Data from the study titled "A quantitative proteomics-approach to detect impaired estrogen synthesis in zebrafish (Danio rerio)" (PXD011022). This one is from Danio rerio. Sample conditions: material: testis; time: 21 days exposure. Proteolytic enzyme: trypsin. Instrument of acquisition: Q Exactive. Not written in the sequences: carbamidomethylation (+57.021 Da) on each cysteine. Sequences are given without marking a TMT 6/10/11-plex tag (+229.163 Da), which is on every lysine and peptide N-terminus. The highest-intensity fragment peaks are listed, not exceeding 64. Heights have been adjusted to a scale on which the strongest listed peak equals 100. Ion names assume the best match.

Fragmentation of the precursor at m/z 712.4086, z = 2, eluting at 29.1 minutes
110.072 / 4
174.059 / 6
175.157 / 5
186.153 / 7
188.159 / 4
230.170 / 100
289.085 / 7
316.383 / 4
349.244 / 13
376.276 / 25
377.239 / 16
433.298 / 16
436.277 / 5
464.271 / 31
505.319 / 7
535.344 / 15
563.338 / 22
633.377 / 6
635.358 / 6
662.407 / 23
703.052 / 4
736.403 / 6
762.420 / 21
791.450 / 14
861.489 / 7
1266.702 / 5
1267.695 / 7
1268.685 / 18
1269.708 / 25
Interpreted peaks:
| m/z | ion |
|---|---|
| 230.170 | intact tag |
| 349.244 | a1 |
| 376.276 | y1 |
| 377.239 | b1 |
| 436.277 | a2 |
| 464.271 | b2 |
| 505.319 | y2 |
| 535.344 | a3 |
| 563.338 | b3 |
| 633.377 | y3 |
| 662.407 | b4 |
| 762.420 | y4 |
| 791.450 | b5 |
| 861.489 | y5 |
Best hit: FSVVEQEK
Est. probability: 99%
Mods: only the fixed ones
Backbone bonds with an ion: 7 of 7
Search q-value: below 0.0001
Protein: Beta-enolase isoform X1 (eno3, A0AC58IJ50)